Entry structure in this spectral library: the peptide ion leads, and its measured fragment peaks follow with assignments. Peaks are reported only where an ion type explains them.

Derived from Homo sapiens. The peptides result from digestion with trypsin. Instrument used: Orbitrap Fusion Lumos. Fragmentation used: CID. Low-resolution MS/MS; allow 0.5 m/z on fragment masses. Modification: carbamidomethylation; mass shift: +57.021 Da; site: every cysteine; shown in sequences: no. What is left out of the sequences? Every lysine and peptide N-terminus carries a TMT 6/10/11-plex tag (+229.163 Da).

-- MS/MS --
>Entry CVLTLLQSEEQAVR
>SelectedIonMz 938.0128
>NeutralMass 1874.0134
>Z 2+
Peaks
#1 m_z=362.22, intensity=29, ann=a(1)
#2 m_z=390.21, intensity=73, ann=b(1)
#3 m_z=473.43, intensity=44, ann=y(4)
#4 m_z=489.31, intensity=74, ann=b(2)
#5 m_z=602.34, intensity=100, ann=y(5)
#6 m_z=703.45, intensity=65, ann=b(4)
#7 m_z=798.49, intensity=39, ann=b(5)-H2O
#8 m_z=816.45, intensity=80, ann=b(5)
#9 m_z=817.47, intensity=32, ann=b(5) M+1
#10 m_z=818.44, intensity=29, ann=y(7)
#11 m_z=1059.59, intensity=64, ann=y(9)
#12 m_z=1273.72, intensity=48, ann=y(11)
Match confidence: 99%

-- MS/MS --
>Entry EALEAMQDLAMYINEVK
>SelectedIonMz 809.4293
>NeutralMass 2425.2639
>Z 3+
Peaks
#1 m_z=376.29, intensity=39, ann=y(1)
#2 m_z=377.28, intensity=5, ann=y(1) M+1
#3 m_z=475.39, intensity=22, ann=y(2)
#4 m_z=476.37, intensity=4, ann=y(2) M+1
#5 m_z=604.41, intensity=7, ann=y(3)
#6 m_z=615.75, intensity=13, ann=b(9)²⁺
#7 m_z=651.54, intensity=70, ann=b(10)²⁺
#8 m_z=701.40, intensity=6, ann=y(4)-NH3
#9 m_z=717.07, intensity=36, ann=b(11)²⁺
#10 m_z=718.35, intensity=32, ann=y(4)
#11 m_z=719.41, intensity=9, ann=y(4) M+1
#12 m_z=743.39, intensity=3, ann=b(5)
#13 m_z=798.60, intensity=31, ann=b(12)²⁺
#14 m_z=831.53, intensity=13, ann=y(5)
#15 m_z=832.52, intensity=6, ann=y(5) M+1
#16 m_z=855.22, intensity=33, ann=b(13)²⁺
#17 m_z=874.41, intensity=4, ann=b(6)
#18 m_z=976.77, intensity=100, ann=b(15)²⁺
#19 m_z=994.59, intensity=9, ann=y(6)
#20 m_z=995.59, intensity=5, ann=y(6) M+1
#21 m_z=1026.30, intensity=62, ann=b(16)²⁺
#22 m_z=1117.51, intensity=3, ann=b(8)
#23 m_z=1125.55, intensity=3, ann=y(7)
#24 m_z=1126.65, intensity=3, ann=y(7) M+1
#25 m_z=1230.61, intensity=3, ann=b(9)
#26 m_z=1301.59, intensity=6, ann=b(10)
#27 m_z=1302.64, intensity=5, ann=b(10) M+1
#28 m_z=1432.65, intensity=5, ann=b(11)
#29 m_z=1433.65, intensity=5, ann=b(11) M+1
Match confidence: 99%